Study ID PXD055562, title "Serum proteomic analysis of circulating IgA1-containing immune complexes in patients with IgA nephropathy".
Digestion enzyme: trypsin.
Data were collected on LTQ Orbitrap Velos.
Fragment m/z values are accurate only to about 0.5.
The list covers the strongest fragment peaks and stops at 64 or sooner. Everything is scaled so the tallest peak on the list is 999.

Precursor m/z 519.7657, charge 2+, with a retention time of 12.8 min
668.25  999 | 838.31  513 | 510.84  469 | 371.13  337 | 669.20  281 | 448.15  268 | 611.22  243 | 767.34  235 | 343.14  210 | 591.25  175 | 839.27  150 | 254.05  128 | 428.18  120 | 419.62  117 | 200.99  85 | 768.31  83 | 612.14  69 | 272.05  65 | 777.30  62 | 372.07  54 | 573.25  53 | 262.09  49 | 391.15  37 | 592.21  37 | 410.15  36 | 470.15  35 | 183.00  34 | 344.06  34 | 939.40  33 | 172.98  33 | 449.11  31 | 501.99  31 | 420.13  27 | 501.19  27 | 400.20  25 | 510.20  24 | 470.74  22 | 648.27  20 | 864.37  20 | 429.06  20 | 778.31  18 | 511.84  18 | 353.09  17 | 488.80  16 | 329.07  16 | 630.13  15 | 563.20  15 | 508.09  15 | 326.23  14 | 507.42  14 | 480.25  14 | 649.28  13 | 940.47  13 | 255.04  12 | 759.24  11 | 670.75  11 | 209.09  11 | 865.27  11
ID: VTAVGYGESR, 0.99
Elemental formula: C44H71N13O16 | Mass error: +2.6 ppm | Matched intensity: 93% | Cleavages seen: 9 of 9 | Precursor neutral mass: 1037.517 Da | Order not shown by the fragments: none
Annotated peaks: 172.98 a2 | 183.00 b2-H2O | 200.99 b2 | 254.05 b3-H2O | 262.09 y2 | 272.05 b3 | 343.14 a4 | 371.13 b4 | 372.07 b4 M+1 | 391.15 y3 | 400.20 a5 | 410.15 b5-H2O | 419.62 y8++ | 428.18 b5 | 429.06 b5 M+1 | 448.15 y4 | 449.11 y4 M+1 | 470.15 y9++ | 510.84 prec-H2O++ | 573.25 b6-H2O | 591.25 b6 | 592.21 b6 M+1 | 611.22 y5 | 612.14 y5 M+1 | 648.27 b7 | 668.25 y6 | 669.20 y6 M+1 | 767.34 y7 | 768.31 y7 M+1 | 777.30 b8 | 778.31 b8 M+1 | 838.31 y8 | 839.27 y8 M+1 | 864.37 b9 | 865.27 b9 M+1 | 939.40 y9 | 940.47 y9 M+1